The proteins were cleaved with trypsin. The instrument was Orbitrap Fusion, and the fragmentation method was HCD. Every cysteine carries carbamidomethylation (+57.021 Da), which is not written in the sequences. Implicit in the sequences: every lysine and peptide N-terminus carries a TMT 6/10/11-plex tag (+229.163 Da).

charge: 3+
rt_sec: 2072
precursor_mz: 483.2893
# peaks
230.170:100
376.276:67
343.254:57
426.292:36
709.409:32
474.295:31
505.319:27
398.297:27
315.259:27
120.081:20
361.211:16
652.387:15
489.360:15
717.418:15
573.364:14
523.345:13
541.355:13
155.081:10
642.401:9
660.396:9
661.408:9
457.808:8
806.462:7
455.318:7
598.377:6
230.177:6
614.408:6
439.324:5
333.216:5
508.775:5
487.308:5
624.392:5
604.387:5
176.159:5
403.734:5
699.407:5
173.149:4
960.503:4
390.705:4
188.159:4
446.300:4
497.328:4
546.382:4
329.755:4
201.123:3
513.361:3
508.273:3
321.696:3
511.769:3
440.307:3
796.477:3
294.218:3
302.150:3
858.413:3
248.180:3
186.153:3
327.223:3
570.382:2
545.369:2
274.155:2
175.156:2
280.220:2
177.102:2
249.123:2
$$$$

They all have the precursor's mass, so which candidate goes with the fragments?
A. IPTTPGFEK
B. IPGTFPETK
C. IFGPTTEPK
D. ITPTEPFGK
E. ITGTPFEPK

The answer is A. Matched fragment ions of the b and y series: 11 for A, 5 for B, 2 for C, 6 for D and 2 for E.

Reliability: 0.99
Identified fragments: {"imm. F": 120.081, "internal PG": 155.081, "cleaved tag": 230.170, "internal PGF": 302.150, "a1": 315.259, "b1": 343.254, "y1": 376.276, "y5++": 403.734, "b2": 440.307, "y2-H2O": 487.308, "y2": 505.319, "a3": 513.361, "b3-H2O": 523.345, "b3": 541.355, "a4": 614.408, "b4-H2O": 624.392, "b4": 642.401, "y3": 652.387, "y4": 709.409, "b6": 796.477, "y5": 806.462}